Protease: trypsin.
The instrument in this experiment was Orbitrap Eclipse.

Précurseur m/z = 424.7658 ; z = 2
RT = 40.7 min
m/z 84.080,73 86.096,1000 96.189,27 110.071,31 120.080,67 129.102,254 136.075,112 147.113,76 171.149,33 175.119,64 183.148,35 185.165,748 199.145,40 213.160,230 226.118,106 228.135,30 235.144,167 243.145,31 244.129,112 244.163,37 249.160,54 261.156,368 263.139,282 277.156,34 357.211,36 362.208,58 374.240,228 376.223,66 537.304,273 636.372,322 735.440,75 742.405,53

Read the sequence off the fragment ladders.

A neutral mass of 847.517 Da follows from the precursor at m/z 424.7658 with charge 2+.

y ions in order from the C-terminus, measured from water plus a proton (19.018):
y1 147.113: +128.095 = K
y2 261.156: +114.043 = N
y3 374.240: +113.084 = L/I
y4 537.304: +163.064 = Y
y5 636.372: +99.068 = V
y6 735.440: +99.068 = V
Between the last y ion and the whole peptide (MH+): 113.08 = L/I

Matched to LVVYLNK, 847.517 Da calc. These steps cannot tell L from I.

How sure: 99%
Peak assignments: {"Imm-K-NH3": 84.08, "Imm-L/I": 86.10, "y1-H2O": 129.10, "Imm-Y": 136.08, "y1": 147.11, "internal VV-CO": 171.15, "a2": 185.17, "internal VV": 199.15, "b2": 213.16, "internal LN": 228.14, "internal VY-CO": 235.14, "y2-H2O": 243.15, "y2-NH3": 244.13, "internal YL-CO": 249.16, "y2": 261.16, "internal VY": 263.14, "internal YL": 277.16, "y3-NH3": 357.21, "internal VVY": 362.21, "y3": 374.24, "internal VYL": 376.22, "y4": 537.30, "y5": 636.37, "y6": 735.44}